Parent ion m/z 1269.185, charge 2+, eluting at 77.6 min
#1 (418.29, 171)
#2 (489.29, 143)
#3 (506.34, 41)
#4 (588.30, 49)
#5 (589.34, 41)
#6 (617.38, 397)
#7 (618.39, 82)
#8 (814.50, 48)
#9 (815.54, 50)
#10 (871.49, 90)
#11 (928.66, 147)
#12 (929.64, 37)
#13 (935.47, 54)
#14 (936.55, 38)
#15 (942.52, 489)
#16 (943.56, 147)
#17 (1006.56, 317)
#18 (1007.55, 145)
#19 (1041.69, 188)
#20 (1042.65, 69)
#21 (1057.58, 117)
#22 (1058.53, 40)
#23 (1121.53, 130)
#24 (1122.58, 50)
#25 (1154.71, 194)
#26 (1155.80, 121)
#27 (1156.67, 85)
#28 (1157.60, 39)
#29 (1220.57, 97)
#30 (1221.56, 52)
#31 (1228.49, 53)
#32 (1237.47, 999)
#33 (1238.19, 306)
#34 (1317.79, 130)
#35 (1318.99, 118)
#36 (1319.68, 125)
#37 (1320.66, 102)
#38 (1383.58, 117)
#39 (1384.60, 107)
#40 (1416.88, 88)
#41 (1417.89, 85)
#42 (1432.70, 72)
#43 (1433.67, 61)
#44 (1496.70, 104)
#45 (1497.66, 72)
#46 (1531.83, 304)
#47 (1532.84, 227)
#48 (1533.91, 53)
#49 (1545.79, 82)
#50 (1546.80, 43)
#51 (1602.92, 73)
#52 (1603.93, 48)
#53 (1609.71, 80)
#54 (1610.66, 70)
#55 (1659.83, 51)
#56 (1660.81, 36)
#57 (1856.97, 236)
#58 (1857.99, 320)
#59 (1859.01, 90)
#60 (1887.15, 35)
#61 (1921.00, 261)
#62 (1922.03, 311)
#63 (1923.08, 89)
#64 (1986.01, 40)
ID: (itraq8)-IAQPTLLLYVDAGPETM(ox)TQR
ID confidence: 0.99
Could also be: none
Matched intensity: 54%; Order not fixed by the main ion series: P4-T5, P14-R20
Fragment annotation:
b1: 418.29
b2: 489.29
b3: 617.38
b3 isotope: 618.39
b5: 815.54
b6: 928.66
b6 isotope: 929.64
y8: 935.47
y8 isotope: 936.55
y9: 1006.56
y9 isotope: 1007.55
b7: 1041.69
b7 isotope: 1042.65
y10: 1121.53
y10 isotope: 1122.58
b8: 1154.71
b8 isotope: 1155.80
y11: 1220.57
y11 isotope: 1221.56
b9: 1317.79
y12: 1383.58
y12 isotope: 1384.60
b10: 1416.88
b10 isotope: 1417.89
y13: 1496.70
y13 isotope: 1497.66
b11: 1531.83
b11 isotope: 1532.84
b12: 1602.92
b12 isotope: 1603.93
y14: 1609.71
y14 isotope: 1610.66
b13: 1659.83
b13 isotope: 1660.81
y17: 1921.00
y17 isotope: 1922.03

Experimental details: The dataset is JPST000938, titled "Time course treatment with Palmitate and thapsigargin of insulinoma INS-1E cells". Species sampled: Rattus rattus. Sample conditions: material: INS-1E insulinoma cells; strain: INS-1E. Cleaved with trypsin. These are CID spectra acquired on LTQ Orbitrap Velos. Fragment m/z values are accurate only to about 0.5.